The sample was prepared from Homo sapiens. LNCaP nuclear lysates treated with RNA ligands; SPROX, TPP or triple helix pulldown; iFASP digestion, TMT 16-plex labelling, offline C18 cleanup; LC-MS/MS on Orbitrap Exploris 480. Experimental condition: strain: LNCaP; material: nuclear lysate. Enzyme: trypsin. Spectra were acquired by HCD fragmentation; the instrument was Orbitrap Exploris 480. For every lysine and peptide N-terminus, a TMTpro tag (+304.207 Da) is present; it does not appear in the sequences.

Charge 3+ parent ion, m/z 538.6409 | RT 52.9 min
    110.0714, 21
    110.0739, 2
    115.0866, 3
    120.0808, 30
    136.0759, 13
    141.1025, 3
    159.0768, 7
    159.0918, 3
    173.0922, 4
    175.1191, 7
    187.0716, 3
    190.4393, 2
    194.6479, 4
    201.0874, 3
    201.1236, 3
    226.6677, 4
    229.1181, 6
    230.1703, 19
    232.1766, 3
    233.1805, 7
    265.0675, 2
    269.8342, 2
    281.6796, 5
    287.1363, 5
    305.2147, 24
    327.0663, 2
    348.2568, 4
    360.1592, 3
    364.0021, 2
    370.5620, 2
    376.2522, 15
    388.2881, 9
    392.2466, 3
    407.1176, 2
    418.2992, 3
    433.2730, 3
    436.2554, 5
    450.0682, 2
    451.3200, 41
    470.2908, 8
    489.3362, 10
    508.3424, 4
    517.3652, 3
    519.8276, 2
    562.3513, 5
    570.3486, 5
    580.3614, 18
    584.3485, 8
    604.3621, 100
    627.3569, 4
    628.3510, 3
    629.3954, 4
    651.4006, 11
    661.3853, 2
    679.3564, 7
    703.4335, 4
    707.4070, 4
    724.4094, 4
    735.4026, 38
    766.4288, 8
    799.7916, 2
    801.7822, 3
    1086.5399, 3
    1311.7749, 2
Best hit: ALDMLDAEK
Estimated probability: 99%
Modified residues: only the fixed ones
Elemental formula: C58[13C]14H122N12[15N]4O22S
Calculated mass: 1612.8991 Da
Explained intensity: 57%
Bonds covered: 8 of 8
Taxon: Homo sapiens
Observed mass: 1612.901 Da
Order taken from the database: none
Assigned peaks: 159.0768 -> internal DA-CO; 173.0922 -> internal AE-CO; 187.0716 -> internal DA; 201.0874 -> internal AE; 201.1236 -> internal LD-CO; 229.1181 -> internal LD; 281.6796 -> y2-H2O 2+; 305.2147 -> intact tag; 348.2568 -> a1; 360.1592 -> internal LDM; 376.2522 -> b1; 451.3200 -> y1; 489.3362 -> b2; 562.3513 -> y2-H2O; 580.3614 -> y2; 604.3621 -> b3; 651.4006 -> y3; 707.4070 -> a4; 735.4026 -> b4; 766.4288 -> y4